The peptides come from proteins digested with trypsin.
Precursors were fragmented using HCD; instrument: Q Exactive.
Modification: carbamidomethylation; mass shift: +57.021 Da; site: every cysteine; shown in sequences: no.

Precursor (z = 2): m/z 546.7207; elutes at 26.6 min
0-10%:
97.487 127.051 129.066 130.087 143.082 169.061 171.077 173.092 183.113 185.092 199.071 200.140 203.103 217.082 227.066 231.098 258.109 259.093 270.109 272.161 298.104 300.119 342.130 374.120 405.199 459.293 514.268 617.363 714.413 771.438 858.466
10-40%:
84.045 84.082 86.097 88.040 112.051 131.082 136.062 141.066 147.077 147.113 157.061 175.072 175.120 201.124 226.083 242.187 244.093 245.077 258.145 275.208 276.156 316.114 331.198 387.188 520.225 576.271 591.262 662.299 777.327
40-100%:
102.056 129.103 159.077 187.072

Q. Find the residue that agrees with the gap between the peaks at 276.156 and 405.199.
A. Subtraction gives 129.043, which matches the residue mass of glutamate (E) (129.043).

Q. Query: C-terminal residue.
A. Lysine, i.e. K.

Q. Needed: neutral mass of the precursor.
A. Multiplying (m/z − 1.00728) by 2 gives a neutral mass of 1091.427 Da.

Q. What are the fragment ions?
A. 147.113 y1; 276.156 y2; 405.199 y3; 520.225 y4; 591.262 y5; 662.299 y6; 777.327 y7; 187.072 b2; 316.114 b3; 129.103 y1-H2O; 130.087 y1-NH3; 258.145 y2-H2O; 387.188 y3-H2O; 169.061 b2-H2O; 298.104 b3-H2O; 88.040 a1; 159.077 a2; 258.109 internal-DAA; 374.120 internal-DEE; 84.045 immonium E-H2O; 84.082 immonium K-NH3; 102.056 immonium E

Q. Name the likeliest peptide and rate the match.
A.
  DAEDAADEEK (confidence 0.99)

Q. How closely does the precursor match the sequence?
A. With a calculated m/z of 546.7200, the error comes to +1.3 ppm.

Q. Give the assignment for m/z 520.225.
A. The ion at m/z 520.225 is y4, corresponding to the last 4 residues (DEEK), charge 1+.

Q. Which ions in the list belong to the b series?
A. b2 and b3.